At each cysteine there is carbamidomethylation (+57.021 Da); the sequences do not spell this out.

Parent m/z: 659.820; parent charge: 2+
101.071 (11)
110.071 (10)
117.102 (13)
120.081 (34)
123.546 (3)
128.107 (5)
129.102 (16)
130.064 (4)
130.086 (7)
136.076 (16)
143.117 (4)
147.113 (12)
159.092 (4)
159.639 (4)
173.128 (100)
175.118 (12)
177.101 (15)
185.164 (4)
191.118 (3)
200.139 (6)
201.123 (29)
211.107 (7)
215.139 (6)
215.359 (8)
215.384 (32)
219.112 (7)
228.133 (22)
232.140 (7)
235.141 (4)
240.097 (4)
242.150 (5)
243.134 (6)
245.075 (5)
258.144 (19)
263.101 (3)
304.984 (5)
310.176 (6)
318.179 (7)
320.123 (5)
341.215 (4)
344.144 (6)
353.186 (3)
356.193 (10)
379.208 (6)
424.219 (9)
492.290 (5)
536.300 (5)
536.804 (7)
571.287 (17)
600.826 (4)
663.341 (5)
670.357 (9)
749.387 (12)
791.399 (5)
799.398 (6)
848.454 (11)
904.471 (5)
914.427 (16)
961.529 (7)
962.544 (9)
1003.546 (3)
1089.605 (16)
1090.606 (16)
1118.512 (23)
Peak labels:
- y1, 147.113
- y2, 310.176
- y3, 424.219
- y4, 571.287
- y5, 670.357
- y6, 799.398
- y7, 914.427
- y9, 1118.512
- b2, 201.123
- b3, 258.144
- y1-H2O, 129.102
- y1-NH3, 130.086
- a2, 173.128
- internal DE, 245.075
- internal FD, 263.101
- internal LGF, 318.179
- internal GFD, 320.123
- internal DEV, 344.144
- F immonium, 120.081
- Y immonium, 136.076
Best match: SLGFDEVFNYK (confidence 99%)
Mods: none; Molecular formula: C62H87N13O19; Calculated monoisotopic mass: 1317.6241 Da; Intensity explained: 50%; Cleavages seen: 9 of 10; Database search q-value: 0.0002; Measured neutral mass: 1317.625 Da; Stretches of unproven order: S1-L2

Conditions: The sample was digested using trypsin. MS instrument: Q Exactive HF-X | fragmentation: HCD.